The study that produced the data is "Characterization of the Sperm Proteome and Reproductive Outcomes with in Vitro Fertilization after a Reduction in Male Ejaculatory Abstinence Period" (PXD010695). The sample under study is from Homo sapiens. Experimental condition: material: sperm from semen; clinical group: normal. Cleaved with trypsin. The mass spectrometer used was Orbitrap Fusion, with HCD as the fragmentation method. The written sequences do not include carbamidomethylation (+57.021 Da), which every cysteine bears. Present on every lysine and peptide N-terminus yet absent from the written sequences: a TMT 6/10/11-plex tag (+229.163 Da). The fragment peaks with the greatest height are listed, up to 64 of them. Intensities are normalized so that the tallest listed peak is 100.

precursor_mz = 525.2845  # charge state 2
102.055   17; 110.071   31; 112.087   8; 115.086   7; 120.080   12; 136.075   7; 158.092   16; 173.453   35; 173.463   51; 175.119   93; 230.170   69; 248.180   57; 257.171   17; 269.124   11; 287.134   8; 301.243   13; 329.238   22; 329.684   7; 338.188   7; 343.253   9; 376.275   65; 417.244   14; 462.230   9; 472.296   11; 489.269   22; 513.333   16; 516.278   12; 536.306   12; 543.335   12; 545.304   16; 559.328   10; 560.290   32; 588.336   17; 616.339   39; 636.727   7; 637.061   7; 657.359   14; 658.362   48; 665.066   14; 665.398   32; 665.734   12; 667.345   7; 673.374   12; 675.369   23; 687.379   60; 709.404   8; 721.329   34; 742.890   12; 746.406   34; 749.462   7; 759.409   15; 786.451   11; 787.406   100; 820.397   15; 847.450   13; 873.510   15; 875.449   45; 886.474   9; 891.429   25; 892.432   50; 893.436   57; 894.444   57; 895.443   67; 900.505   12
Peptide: VCVSAER, secure, 98%
Error: +0.6 ppm; Intensity explained: 29%; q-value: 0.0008; Source protein: Outer dense fiber protein 1 (ODF1, Q14990); Protein positions: 148-154; Order not shown by the fragments: none
Explained peaks: {"102.055": "imm(E)", "112.087": "imm(R-NH3)", "158.092": "y1-NH3", "175.119": "y1", "230.170": "cleaved tag", "287.134": "y2-NH3", "301.243": "a1", "329.238": "b1", "462.230": "y4", "489.269": "b2", "516.278": "precursor-H2O++", "588.336": "b3", "657.359": "b4-H2O", "675.369": "b4", "721.329": "y6", "746.406": "b5", "847.450": "a6", "875.449": "b6"}